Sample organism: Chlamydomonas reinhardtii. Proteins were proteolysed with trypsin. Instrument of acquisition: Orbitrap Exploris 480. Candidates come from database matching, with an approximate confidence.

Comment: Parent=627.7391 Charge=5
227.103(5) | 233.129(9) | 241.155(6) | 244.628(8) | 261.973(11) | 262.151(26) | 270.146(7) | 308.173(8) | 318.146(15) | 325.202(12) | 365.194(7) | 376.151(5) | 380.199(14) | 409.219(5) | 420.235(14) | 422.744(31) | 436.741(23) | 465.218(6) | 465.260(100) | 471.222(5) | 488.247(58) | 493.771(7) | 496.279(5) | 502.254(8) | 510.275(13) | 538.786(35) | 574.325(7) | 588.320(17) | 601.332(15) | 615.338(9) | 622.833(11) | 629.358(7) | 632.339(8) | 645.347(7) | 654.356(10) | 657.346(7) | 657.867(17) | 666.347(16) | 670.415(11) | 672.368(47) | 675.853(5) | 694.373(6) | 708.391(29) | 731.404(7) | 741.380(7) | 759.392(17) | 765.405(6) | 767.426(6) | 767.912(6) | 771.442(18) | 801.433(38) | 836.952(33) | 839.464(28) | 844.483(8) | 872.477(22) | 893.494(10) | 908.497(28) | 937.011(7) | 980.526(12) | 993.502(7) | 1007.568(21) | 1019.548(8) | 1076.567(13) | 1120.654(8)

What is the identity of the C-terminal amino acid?
Arginine (R).

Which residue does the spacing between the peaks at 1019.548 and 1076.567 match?
Spacing 57.019 -> glycine (G), residue mass 57.021.

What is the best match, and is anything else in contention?
LNHHLSGLFGVSSLAWTGHLVHVAIPESR, 0.99

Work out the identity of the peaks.
488.247 is y4; 672.368 is y6; 801.433 is y14 2+; 538.786 is b10 2+; 836.952 is y15 2+; 708.391 is y13 2+; 908.497 is y8; 262.151 is y2; 436.741 is b8 2+; 872.477 is b8; 1007.568 is y9; 771.442 is y7; 657.867 is y12 2+; 759.392 is b7; 588.320 is b11 2+; 666.347 is b13-H2O 2+; 601.332 is y5; 380.199 is b7 2+; 510.275 is b9 2+; 1076.567 is b10; 980.526 is y18 2+; 622.833 is b12-H2O 2+; 654.356 is y6-H2O; 893.494 is y16 2+; 615.338 is b5; 1120.654 is y10; 308.173 is b5 2+; 244.628 is y4 2+; 502.254 is b4; 844.483 is a8; 1019.548 is b9; 629.358 is y11 2+; 741.380 is b7-H2O; 937.011 is y17 2+; 365.194 is b3; 409.219 is internal TGHL; 471.222 is y4-NH3; 227.103 is internal PE

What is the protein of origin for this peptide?
Photosystem I P700 chlorophyll a apoprotein A2 (psaB, P09144), residues 176 to 204.

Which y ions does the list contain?
y2, y4, y5, y6, y7, y8, y9, y10, y11, y12, y13, y14, y15, y16, y17 and y18.

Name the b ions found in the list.
b3, b4, b5, b7, b8, b9, b10 and b11.